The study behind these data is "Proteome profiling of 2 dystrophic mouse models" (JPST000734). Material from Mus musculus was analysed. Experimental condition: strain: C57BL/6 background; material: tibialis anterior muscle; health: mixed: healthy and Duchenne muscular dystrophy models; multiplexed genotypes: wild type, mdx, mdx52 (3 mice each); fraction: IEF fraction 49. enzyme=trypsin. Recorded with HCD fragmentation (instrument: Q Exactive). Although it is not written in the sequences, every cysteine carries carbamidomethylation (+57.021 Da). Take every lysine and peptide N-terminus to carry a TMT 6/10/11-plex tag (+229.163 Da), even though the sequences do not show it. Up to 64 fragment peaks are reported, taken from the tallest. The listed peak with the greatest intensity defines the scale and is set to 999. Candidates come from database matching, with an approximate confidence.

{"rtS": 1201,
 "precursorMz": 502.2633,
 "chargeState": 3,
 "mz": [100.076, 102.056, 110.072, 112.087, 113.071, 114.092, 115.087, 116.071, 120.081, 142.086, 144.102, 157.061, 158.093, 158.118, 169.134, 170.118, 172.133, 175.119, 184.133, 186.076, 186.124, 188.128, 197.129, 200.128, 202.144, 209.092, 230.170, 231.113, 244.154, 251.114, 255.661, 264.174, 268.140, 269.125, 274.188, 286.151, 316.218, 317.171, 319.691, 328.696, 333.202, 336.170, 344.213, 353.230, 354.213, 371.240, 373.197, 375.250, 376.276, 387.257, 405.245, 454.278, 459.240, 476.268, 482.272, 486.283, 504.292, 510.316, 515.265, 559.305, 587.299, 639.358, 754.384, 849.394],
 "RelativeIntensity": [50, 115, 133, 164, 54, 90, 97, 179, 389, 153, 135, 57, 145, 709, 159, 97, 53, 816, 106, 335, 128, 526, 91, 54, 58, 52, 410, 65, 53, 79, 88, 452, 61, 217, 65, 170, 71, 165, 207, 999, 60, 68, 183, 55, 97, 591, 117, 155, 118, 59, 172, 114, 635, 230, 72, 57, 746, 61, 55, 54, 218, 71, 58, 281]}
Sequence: NDQFDERPVR (0.99)
Modifications: only the fixed ones; Chemical formula: C61[13C]4H102N19[15N]O21; Calculated monoisotopic mass: 1503.7633 Da; Explained intensity: 56%; Cleavages seen: 8 of 9; Organism: Mus musculus; Residues whose order the peaks leave open: F4-D5
Explained peaks:
m/z 102.056: imm E
m/z 112.087: imm R-NH3
m/z 120.081: imm F
m/z 158.093: y(1)-NH3
m/z 169.134: internal-PV-CO
m/z 175.119: y(1)
m/z 186.124: y(3)^2
m/z 197.129: internal-PV
m/z 230.170: tag ion
m/z 255.661: y(4)-NH3^2
m/z 264.174: y(4)^2
m/z 268.140: internal-ER-H2O
m/z 274.188: y(2)
m/z 286.151: internal-ER
m/z 316.218: a(1)
m/z 319.691: y(5)-H2O^2
m/z 328.696: y(5)^2
m/z 344.213: b(1)
m/z 353.230: y(3)-H2O
m/z 354.213: y(3)-NH3
m/z 371.240: y(3)
m/z 459.240: b(2)
m/z 482.272: internal-ERPV
m/z 510.316: y(4)-NH3
m/z 515.265: y(8)-NH3^2
m/z 559.305: a(3)
m/z 587.299: b(3)
m/z 639.358: y(5)-NH3
m/z 754.384: y(6)-NH3
m/z 849.394: b(5)